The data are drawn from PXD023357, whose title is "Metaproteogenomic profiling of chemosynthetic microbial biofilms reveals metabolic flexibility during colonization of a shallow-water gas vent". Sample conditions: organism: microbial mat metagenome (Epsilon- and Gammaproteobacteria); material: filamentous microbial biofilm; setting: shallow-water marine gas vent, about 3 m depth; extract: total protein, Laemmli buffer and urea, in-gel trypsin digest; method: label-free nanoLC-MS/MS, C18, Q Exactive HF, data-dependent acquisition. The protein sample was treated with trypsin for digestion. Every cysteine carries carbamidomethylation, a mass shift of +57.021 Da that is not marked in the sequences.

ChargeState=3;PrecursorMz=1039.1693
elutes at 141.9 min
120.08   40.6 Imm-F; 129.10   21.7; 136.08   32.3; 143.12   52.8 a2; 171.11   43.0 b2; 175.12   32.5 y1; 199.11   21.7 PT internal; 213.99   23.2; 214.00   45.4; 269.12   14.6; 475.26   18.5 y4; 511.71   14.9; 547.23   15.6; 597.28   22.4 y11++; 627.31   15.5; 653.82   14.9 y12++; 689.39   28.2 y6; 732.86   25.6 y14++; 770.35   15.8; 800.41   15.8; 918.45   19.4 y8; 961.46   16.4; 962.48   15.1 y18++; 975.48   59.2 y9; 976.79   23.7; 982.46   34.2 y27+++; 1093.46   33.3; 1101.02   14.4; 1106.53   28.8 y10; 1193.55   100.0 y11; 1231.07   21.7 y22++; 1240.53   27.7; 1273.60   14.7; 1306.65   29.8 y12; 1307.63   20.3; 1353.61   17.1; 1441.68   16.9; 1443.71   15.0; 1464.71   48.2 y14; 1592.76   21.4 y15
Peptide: AVPTGTQNFM(ox)EAFIQGTISMGNDTIGKDR (prob. 90%)
Modifications: oxidation on M10 | Elemental formula: C132H211N37O46S2 | Theoretical neutral mass: 3114.4750 Da | Precursor mass error: +3.5 ppm | Backbone bonds with an ion: 13 of 28 | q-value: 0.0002 | Neutral mass: 3114.486 Da | Stretches of unproven order: A1-V2, P3-Q7, N8-E11, A12-I14, G16-T17, N22-D23, T24-I25, G26-D28